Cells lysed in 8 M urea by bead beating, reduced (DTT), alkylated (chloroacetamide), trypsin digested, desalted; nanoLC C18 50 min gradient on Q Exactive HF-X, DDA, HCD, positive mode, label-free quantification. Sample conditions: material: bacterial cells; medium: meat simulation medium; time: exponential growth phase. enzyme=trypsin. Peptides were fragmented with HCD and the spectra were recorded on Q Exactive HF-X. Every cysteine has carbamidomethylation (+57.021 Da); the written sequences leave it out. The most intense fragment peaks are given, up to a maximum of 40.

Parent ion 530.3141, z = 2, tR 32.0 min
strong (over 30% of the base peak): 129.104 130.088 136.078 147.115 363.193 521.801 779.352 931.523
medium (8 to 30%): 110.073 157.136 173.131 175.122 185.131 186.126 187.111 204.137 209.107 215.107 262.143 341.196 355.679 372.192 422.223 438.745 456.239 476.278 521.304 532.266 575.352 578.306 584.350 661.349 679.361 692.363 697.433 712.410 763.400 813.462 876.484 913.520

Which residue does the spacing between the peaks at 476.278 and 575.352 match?
Spacing 99.074 -> valine (V), residue mass 99.068.

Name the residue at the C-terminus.
The residue is lysine (K).

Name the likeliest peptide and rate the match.
KGADIVITDK (0.99)

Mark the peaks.
129.104 is y1-H2O, 130.088 is y1-NH3, 147.115 is y1, 186.126 is b2, 262.143 is y2, 363.193 is y3, 372.192 is b4, 476.278 is y4, 521.304 is precursor-H2O++, 521.801 is precursor-NH3++, 575.352 is y5, 584.350 is b6, 697.433 is b7, 913.520 is b9, 931.523 is y9

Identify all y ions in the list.
y1, y2, y3, y4, y5 and y9.

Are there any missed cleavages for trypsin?
1 missed: after K1.

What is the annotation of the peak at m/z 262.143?
Assignment for m/z 262.143: y2, i.e. the last 2 residues (DK), charge 1+.